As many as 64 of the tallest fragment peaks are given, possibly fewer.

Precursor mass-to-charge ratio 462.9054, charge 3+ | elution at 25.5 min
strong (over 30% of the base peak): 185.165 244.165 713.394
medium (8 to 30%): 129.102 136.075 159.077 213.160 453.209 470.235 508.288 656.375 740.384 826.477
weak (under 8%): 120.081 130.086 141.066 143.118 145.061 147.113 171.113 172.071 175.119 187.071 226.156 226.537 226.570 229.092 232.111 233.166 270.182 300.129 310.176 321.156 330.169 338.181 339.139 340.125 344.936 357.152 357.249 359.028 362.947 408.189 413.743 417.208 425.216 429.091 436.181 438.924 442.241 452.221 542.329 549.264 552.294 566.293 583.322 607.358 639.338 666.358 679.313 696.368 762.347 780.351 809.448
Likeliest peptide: SGGKYEGTVGLYR 0.90
Calculated monoisotopic mass: 1385.6939 Da; Precursor mass error: +0.3 ppm; Bond coverage: 6 of 12; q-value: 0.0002; Neutral mass: 1385.694 Da; Order not shown by the fragments: S1-G2, G3-G7, G10-L11
Fragment annotation:
136.075	Y immonium
145.061	b2
175.119	y1
321.156	y2-NH3
338.181	y2
508.288	y4
607.358	y5
679.313	b7
762.347	b8-H2O
780.351	b8
Apparently also in the isolation window: VLGNGQLPK (2+), giving y1 147.113, b2 213.160, y2 244.165, b3 270.182, y3 357.249, y5 542.329, y6 656.375, y7 713.394, y8 826.477

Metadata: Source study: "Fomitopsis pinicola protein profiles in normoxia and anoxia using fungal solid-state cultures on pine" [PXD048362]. Origin (species): Fomitopsis pinicola. The peptides result from digestion with trypsin. Run on Orbitrap Exploris 480.